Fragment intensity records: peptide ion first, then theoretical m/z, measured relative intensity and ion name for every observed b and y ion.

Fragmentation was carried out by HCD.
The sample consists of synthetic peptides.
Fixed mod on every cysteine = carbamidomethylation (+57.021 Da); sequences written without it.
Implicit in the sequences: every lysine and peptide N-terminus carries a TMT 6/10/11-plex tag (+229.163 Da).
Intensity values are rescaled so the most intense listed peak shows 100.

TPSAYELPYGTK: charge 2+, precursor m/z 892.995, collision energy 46
mass_to_charge=331.22 int=100 ion=b1+
mass_to_charge=794.46 int=49 ion=y5+
mass_to_charge=586.34 int=48 ion=b4+
mass_to_charge=376.28 int=44 ion=y1+
mass_to_charge=534.34 int=44 ion=y3+
mass_to_charge=515.30 int=31 ion=b3+
mass_to_charge=878.45 int=30 ion=b6+
mass_to_charge=749.40 int=28 ion=b5+
mass_to_charge=477.32 int=19 ion=y2+
mass_to_charge=697.41 int=19 ion=y4+
mass_to_charge=907.55 int=5 ion=y6+
mass_to_charge=991.53 int=3 ion=b7+
mass_to_charge=1036.59 int=2 ion=y7+
mass_to_charge=428.27 int=1 ion=b2+

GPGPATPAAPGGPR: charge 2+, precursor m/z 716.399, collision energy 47
mass_to_charge=287.19 int=100 ion=b1+
mass_to_charge=722.39 int=68 ion=y8+
mass_to_charge=441.27 int=67 ion=b3+
mass_to_charge=483.27 int=62 ion=y5+
mass_to_charge=609.36 int=47 ion=b5+
mass_to_charge=710.40 int=39 ion=b6+
mass_to_charge=175.12 int=21 ion=y1+
mass_to_charge=554.30 int=19 ion=y6+
mass_to_charge=878.49 int=16 ion=b8+
mass_to_charge=272.17 int=14 ion=y2+
mass_to_charge=991.53 int=12 ion=y11+
mass_to_charge=1145.61 int=12 ion=y13+
mass_to_charge=329.19 int=11 ion=y3+
mass_to_charge=384.24 int=11 ion=b2+
mass_to_charge=1048.55 int=9 ion=y12+
mass_to_charge=823.44 int=8 ion=y9+
mass_to_charge=894.48 int=8 ion=y10+
mass_to_charge=949.53 int=6 ion=b9+
mass_to_charge=386.21 int=5 ion=y4+

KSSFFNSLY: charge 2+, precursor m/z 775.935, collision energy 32
mass_to_charge=628.86 int=100 ion=b7++
mass_to_charge=585.34 int=45 ion=b6++
mass_to_charge=685.40 int=40 ion=b8++
mass_to_charge=528.32 int=12 ion=b5++
mass_to_charge=454.78 int=7 ion=b4++
mass_to_charge=295.17 int=4 ion=y2+
mass_to_charge=182.08 int=3 ion=y1+
mass_to_charge=587.43 int=3 ion=b1+
mass_to_charge=908.56 int=2 ion=b4+
mass_to_charge=1055.63 int=2 ion=b5+
mass_to_charge=1169.67 int=2 ion=b6+
mass_to_charge=761.49 int=1 ion=b3+
mass_to_charge=1256.70 int=1 ion=b7+

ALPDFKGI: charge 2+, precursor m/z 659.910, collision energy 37
mass_to_charge=301.21 int=100 ion=b1+
mass_to_charge=414.29 int=88 ion=b2+
mass_to_charge=905.53 int=70 ion=y6+
mass_to_charge=693.45 int=52 ion=y4+
mass_to_charge=626.37 int=43 ion=b4+
mass_to_charge=1018.61 int=14 ion=y7+
mass_to_charge=546.38 int=13 ion=y3+
mass_to_charge=565.85 int=13 ion=b6++
mass_to_charge=594.36 int=7 ion=b7++
mass_to_charge=808.48 int=7 ion=y5+
mass_to_charge=453.27 int=5 ion=y6++
mass_to_charge=773.44 int=5 ion=b5+
mass_to_charge=509.81 int=2 ion=y7++
mass_to_charge=511.34 int=1 ion=b3+